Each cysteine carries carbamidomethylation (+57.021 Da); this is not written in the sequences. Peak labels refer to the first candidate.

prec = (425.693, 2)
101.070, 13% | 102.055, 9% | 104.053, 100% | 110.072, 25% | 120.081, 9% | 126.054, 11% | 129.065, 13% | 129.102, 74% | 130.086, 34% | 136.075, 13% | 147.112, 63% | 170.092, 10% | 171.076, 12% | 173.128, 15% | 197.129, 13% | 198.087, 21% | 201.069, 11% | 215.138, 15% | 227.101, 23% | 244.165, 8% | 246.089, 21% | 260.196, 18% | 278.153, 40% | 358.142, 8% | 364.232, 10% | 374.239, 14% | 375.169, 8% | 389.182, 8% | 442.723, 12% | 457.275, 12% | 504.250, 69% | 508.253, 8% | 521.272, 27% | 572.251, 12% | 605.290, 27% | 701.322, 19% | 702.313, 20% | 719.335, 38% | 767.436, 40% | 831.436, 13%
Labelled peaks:
ion	m/z
immonium E	102.06
immonium M	104.05
y1-18	129.10
y1-17	130.09
y1	147.11
int(PE)	227.10
b2	246.09
y2	278.15
int(PEM)	358.14
y3-18	389.18
y4	504.25
y5	605.29
y6-18	701.32
y6-17	702.31
y6	719.34
Proposed peptides:
* MNTPEMK: firm
Modified residues: none; Theoretical neutral mass: 849.3725 Da; Backbone bonds with an ion: 5 of 6

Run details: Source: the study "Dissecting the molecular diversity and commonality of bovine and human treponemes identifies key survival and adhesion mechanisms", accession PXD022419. Recorded for this sample: material: cell pellet. Peptides were produced with trypsin as the protease. Source instrument: Q Exactive.